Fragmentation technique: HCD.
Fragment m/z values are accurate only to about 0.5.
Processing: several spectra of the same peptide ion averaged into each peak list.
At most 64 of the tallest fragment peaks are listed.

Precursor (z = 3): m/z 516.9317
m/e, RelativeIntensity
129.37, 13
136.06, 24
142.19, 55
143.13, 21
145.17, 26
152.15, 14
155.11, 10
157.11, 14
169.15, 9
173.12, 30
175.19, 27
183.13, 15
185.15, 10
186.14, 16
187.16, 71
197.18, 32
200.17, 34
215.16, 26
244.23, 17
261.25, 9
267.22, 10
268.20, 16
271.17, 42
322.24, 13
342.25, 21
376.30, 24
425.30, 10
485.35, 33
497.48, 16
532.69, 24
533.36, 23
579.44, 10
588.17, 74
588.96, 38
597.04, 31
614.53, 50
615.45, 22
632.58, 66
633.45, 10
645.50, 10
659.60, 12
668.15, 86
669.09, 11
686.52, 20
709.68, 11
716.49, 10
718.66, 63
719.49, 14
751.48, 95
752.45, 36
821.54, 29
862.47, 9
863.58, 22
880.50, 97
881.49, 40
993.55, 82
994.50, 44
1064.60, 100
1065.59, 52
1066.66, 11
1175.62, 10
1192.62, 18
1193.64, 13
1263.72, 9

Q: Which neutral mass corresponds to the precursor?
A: Neutral mass: 1547.773 Da; formula: (m/z − 1.00728) × 3.

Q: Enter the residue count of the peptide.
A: Number of residues: 13.

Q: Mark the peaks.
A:
ion	m/z
y1 +R	175.19
y2 +F	322.24
y5 +HEY	751.48
y5(2+)	376.30
y6 +E	880.50
y7 +L	993.55
y7(2+)	497.48
y9 +QA	1192.62
y9(2+)	597.04
y10 +A	1263.72
y10(2+)	632.58
y11(2+) +A	668.15
y12(2+) +T	718.66
b2 +IT	215.16
b11(2+)	614.53
y6-H2O	862.47
y9-NH3	1175.62
b2-H2O	197.18
b3-H2O	268.20
a2	187.16
y3 or b5	485.35
y8(2+) or b10(2+)	532.69
y8 or b10	1064.60
immonium Y	136.06
y5 iso1	752.45
y6 iso1	881.49
y7 iso1	994.50
y9 iso1	1193.64

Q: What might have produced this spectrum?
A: ITAAQALEHEYFR 0.99

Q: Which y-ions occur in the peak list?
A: y1, y2, y5, y6, y7, y9, y10, y11 and y12.

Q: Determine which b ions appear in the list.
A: b2 and b11.